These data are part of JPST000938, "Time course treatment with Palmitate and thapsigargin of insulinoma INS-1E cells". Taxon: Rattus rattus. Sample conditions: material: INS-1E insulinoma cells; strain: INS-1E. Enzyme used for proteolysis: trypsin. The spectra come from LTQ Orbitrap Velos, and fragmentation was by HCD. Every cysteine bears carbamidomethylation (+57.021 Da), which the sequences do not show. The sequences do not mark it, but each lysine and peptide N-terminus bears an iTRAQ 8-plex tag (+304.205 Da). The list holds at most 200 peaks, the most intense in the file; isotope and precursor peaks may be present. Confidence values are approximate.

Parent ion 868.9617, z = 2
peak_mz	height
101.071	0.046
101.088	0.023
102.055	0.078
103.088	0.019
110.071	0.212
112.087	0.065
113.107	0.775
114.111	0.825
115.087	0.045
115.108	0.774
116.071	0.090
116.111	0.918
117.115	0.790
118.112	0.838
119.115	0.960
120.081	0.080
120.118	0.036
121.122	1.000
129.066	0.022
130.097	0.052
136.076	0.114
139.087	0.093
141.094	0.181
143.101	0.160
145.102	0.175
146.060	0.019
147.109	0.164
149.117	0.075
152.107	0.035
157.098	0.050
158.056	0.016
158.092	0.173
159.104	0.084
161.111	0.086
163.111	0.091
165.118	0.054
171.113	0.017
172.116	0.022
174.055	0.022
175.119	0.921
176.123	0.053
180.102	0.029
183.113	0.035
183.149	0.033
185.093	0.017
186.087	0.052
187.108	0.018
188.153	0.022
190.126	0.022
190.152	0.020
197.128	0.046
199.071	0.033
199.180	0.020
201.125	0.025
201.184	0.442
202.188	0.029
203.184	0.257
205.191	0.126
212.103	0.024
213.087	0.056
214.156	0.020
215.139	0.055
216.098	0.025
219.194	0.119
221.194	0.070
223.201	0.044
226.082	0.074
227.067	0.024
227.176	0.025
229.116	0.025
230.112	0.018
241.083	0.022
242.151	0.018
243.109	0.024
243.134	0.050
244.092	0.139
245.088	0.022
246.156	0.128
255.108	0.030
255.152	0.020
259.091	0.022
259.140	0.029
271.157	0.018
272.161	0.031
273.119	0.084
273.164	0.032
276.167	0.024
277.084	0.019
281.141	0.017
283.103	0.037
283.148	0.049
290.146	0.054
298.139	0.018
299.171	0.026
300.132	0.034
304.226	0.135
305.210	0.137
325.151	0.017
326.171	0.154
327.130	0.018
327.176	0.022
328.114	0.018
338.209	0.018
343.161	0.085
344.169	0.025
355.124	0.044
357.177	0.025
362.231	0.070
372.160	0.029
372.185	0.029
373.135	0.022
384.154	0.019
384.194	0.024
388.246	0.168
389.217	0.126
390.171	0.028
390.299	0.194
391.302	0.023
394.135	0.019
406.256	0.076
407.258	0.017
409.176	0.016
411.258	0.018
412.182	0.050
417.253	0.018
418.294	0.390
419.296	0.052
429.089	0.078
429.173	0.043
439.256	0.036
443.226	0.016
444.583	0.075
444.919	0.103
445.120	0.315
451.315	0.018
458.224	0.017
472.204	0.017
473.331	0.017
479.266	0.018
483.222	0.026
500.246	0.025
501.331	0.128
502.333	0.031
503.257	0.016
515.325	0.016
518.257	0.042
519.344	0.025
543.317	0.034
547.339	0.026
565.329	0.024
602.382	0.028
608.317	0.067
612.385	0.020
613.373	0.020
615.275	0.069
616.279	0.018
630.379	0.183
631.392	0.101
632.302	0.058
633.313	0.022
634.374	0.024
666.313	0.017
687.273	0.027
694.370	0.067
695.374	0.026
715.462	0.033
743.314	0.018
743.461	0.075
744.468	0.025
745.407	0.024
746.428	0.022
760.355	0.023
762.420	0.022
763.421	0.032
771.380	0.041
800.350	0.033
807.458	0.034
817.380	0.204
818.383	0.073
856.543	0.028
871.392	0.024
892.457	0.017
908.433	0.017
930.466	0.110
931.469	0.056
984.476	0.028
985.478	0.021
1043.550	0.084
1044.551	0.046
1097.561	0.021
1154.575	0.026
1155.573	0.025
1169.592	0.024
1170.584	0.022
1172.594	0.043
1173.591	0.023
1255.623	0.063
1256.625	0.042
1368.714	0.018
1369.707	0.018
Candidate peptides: {"IM[Oxidation]ELLGQNEVDR": "99%"}
Elemental formula: C66[13C]7H125N20[15N]O25S
Bonds covered: 11 of 11
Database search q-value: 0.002
Protein match: Uridine-cytidine kinase (Uck1, F7EXY3)
Location: 62-73
Order taken from the database: none
Fragment ions:
* 101.071 = Imm-Q
* 102.055 = Imm-E
* 112.087 = Imm-R-NH3
* 113.107 = tag reporter
* 114.111 = tag reporter
* 115.108 = tag reporter
* 116.111 = tag reporter
* 117.115 = tag reporter
* 118.112 = tag reporter
* 119.115 = tag reporter
* 120.118 = tag reporter
* 121.122 = tag reporter
* 158.092 = y(1)-NH3
* 175.119 = y(1)
* 176.123 = y(1) 13C
* 273.119 = y(2)-NH3
* 290.146 = y(2)
* 299.171 = int(LGQ)
* 300.132 = int(GQN)
* 305.210 = cleaved tag
* 325.151 = int(NEV-H2O)
* 343.161 = int(NEV)
* 344.169 = int(NEV) 13C
* 372.160 = int(M[Oxidation]EL-H2O)
* 372.185 = y(3)-NH3
* 389.217 = y(3)
* 390.171 = int(M[Oxidation]EL)
* 390.299 = a(1)
* 391.302 = a(1) 13C
* 418.294 = b(1)
* 419.296 = b(1) 13C
* 429.173 = int(GQNE)
* 500.246 = y(4)-H2O
* 501.331 = b(2)-CH4SO
* 502.333 = b(2)-CH4SO 13C
* 503.257 = int(M[Oxidation]ELL)
* 518.257 = y(4)
* 565.329 = b(2)
* 615.275 = y(5)-NH3
* 616.279 = y(5)-NH3 13C
* 630.379 = b(3)-CH4SO
* 631.392 = b(3)-CH4SO 13C
* 632.302 = y(5)
* 633.313 = y(5) 13C
* 694.370 = b(3)
* 695.374 = b(3) 13C
* 743.461 = b(4)-CH4SO
* 744.468 = b(4)-CH4SO 13C
* 760.355 = y(6)
* 800.350 = y(7)-NH3
* 807.458 = b(4)
* 817.380 = y(7)
* 818.383 = y(7) 13C
* 856.543 = b(5)-CH4SO
* 930.466 = y(8)
* 931.469 = y(8) 13C
* 1043.550 = y(9)
* 1044.551 = y(9) 13C
* 1154.575 = y(10)-H2O
* 1155.573 = y(10)-H2O 13C
* 1172.594 = y(10)
* 1173.591 = y(10) 13C
* 1255.623 = y(11)-CH4SO
* 1256.625 = y(11)-CH4SO 13C